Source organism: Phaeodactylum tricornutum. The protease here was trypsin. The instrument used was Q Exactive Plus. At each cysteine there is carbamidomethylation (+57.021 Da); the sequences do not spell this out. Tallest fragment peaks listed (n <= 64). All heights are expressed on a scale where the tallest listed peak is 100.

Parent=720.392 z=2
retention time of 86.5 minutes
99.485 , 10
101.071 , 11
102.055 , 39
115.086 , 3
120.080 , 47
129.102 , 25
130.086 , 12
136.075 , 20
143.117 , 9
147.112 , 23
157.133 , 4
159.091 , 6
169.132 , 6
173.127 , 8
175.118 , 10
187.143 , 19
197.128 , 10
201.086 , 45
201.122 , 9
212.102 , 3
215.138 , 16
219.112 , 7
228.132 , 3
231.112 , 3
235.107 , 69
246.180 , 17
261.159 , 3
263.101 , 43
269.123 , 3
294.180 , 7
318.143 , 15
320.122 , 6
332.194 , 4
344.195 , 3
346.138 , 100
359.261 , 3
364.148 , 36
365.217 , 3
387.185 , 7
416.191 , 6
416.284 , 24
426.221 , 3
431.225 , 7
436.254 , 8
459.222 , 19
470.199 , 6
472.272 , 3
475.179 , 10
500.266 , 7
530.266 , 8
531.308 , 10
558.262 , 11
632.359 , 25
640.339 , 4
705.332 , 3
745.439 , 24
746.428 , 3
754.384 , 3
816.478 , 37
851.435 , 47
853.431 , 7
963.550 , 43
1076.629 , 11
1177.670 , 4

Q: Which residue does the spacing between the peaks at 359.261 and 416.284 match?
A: Gap: 57.023 | Match: glycine (G) | Residue mass: 57.021

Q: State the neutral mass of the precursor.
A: Neutral mass: 1438.769 Da; formula: (m/z − 1.00728) × 2.

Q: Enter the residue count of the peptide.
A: 13 amino acid residues.

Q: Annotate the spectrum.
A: 147.112 is y(1), 246.180 is y(2), 359.261 is y(3), 416.284 is y(4), 531.308 is y(5), 632.359 is y(6), 745.439 is y(7), 816.478 is y(8), 963.550 is y(9), 1076.629 is y(10), 1177.670 is y(11), 263.101 is b(2), 364.148 is b(3), 129.102 is y(1)-18, 130.086 is y(1)-17, 346.138 is b(3)-18, 459.222 is b(4)-18, 235.107 is a(2), 187.143 is int. TL-28, 197.128 is int. TL-18, 215.138 is int. TL, 219.112 is int. FA, 261.159 is int. LF, 332.194 is int. LFA, 387.185 is int. LTN(+0.98)G, 120.080 is imm. F

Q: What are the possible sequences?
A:
* DFTLFALTN(+0.98)GIVK	99%